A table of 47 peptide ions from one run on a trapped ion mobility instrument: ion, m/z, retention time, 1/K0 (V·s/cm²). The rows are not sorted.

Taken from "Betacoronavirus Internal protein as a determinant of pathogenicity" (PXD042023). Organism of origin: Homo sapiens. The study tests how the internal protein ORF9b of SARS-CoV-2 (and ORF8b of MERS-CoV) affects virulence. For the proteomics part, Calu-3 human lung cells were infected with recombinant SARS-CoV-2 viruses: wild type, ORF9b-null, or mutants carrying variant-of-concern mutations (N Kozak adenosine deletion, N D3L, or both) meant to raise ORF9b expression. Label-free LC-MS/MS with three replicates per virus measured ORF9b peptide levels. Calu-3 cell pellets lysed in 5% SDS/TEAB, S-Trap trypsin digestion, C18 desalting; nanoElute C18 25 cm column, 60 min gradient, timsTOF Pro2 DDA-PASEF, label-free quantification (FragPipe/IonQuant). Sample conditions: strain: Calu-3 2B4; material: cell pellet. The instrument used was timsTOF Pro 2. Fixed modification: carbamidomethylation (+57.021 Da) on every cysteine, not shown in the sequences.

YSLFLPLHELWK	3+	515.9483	49.4	0.845
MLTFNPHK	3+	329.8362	19.0	0.688
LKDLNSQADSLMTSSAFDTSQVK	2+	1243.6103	38.4	1.328
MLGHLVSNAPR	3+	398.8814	20.1	0.746
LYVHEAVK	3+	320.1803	13.2	0.720
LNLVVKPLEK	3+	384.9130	29.5	0.778
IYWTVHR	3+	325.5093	21.3	0.692
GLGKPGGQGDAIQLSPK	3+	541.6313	23.7	0.915
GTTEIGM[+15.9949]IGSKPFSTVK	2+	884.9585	29.5	1.189
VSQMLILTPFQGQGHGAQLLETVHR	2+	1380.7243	43.8	1.440
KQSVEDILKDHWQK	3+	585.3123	27.6	0.869
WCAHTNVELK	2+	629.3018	20.0	0.944
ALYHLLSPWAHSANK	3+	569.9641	32.4	0.868
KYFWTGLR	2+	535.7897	30.6	0.896
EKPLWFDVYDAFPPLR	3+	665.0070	52.0	0.849
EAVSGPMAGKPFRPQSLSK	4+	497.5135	24.2	0.875
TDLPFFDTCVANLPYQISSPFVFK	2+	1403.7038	57.4	1.407
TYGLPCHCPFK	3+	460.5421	25.7	0.776
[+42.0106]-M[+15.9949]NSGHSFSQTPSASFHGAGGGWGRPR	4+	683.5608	26.3	0.961
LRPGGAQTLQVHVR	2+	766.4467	18.7	1.030
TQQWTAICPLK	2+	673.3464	35.5	0.988
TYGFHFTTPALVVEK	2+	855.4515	41.0	1.124
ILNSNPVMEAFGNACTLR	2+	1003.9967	45.5	1.193
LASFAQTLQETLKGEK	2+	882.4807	41.3	1.188
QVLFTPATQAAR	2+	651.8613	28.9	0.963
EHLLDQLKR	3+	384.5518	19.6	0.718
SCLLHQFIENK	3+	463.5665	30.0	0.802
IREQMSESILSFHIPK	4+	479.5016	38.5	0.809
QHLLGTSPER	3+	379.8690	13.2	0.721
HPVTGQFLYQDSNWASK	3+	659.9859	33.3	0.910
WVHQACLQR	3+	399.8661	15.1	0.745
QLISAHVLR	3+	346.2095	23.2	0.753
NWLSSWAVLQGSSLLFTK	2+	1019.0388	55.6	1.221
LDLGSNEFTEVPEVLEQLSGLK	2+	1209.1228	57.0	1.305
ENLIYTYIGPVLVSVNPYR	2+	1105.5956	54.4	1.251
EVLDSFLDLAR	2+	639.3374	48.8	0.959
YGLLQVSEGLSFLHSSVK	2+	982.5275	47.2	1.263
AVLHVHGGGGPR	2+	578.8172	8.3	0.885
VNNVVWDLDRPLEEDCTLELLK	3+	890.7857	49.8	0.993
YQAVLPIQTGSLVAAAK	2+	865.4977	43.2	1.165
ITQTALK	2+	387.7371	17.2	0.742
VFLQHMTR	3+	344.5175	18.0	0.708
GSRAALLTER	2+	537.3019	40.8	0.904
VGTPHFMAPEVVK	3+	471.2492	30.4	0.852
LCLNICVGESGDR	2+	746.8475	36.7	1.008
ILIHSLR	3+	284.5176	19.4	0.689
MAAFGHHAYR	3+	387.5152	11.2	0.724